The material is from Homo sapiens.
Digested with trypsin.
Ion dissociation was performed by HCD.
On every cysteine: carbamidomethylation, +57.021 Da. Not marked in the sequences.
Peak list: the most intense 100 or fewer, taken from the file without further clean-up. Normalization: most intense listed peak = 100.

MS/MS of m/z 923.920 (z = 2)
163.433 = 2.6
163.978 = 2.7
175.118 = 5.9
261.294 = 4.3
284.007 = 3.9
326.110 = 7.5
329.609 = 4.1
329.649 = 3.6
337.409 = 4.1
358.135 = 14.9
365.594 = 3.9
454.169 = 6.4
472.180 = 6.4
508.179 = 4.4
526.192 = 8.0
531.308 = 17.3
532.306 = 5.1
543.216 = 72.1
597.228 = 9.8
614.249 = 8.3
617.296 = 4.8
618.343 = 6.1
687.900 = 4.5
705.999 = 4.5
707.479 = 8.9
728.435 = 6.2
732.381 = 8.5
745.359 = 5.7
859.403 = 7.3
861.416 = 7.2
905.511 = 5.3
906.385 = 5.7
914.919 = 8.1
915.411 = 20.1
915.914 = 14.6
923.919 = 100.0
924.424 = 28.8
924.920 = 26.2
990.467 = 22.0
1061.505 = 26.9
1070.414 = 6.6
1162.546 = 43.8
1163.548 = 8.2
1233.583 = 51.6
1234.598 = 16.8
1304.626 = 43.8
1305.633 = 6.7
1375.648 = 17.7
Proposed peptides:
1. (ac)-SGNGNAAATAEENSPKMR [99%]
Calculated mass: 1845.8275 Da
Explained intensity: 85%
Residues the ladder does not order: G2-G4, P15-M17
Peaks accounted for:
* 923.92 = precursor++
* 543.22 = b6+
* 1233.58 = y11+
* 1304.63 = y12+
* 1162.55 = y10+
* 924.42 = precursor++ isotope
* 1061.51 = y9+
* 924.92 = precursor++ 2nd isotope
* 990.47 = y8+
* 915.41 = precursor-NH3++
* 1375.65 = y13+
* 531.31 = y4+
* 358.14 = b4+
* 915.91 = precursor-NH3++ isotope
* 597.23 = b7-NH3+
* 732.38 = y6+
* 614.25 = b7+
* 1163.55 = y10+ isotope
* 914.92 = precursor-H2O++
* 526.19 = b6-NH3+
* 859.40 = y17++
* 861.42 = y7+
* 1305.63 = y12+ isotope
* 454.17 = b5-H2O+
* 472.18 = b5+
* 618.34 = y5+
* 175.12 = y1+
* 745.36 = y14++
* 617.30 = y11++